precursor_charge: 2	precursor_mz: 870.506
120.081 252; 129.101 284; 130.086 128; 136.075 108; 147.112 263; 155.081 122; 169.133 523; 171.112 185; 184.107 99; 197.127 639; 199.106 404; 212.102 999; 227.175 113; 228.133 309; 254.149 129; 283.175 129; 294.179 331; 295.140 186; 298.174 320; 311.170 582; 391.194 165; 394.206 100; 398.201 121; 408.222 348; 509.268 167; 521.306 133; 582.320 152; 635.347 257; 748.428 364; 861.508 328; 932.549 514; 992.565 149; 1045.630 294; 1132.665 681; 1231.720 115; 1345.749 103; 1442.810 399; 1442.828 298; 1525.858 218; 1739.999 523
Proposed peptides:
1) VPTPNVSLAILNLNFK (confidence 0.99)
PTMs: none | Cleavages seen: 13 of 15
Fragment matches: {"212.102": "PN internal", "1132.665": "y10", "197.127": "b2", "311.170": "PNV internal", "169.133": "a2", "1739.999": "precursor", "932.549": "y8", "199.106": "PT internal", "748.428": "y6", "408.222": "y3", "294.179": "y2", "861.508": "y7", "298.174": "b3", "228.133": "LN internal", "1442.828": "y13", "1045.630": "y9", "129.101": "y1-H2O", "147.112": "y1", "635.347": "y5", "120.081": "F immonium", "1525.858": "y14-H2O", "171.112": "PT-CO internal", "509.268": "b5", "391.194": "y3-NH3", "582.320": "PNVSLA internal", "992.565": "b10", "521.306": "y4", "130.086": "y1-NH3", "398.201": "PNVS internal", "227.175": "IL internal", "184.107": "PN-CO internal"}

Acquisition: Protease for the digest: trypsin. Instrument | Q Exactive. Fragment m/z values are singly charged equivalents where a charge could be assigned, and as recorded otherwise.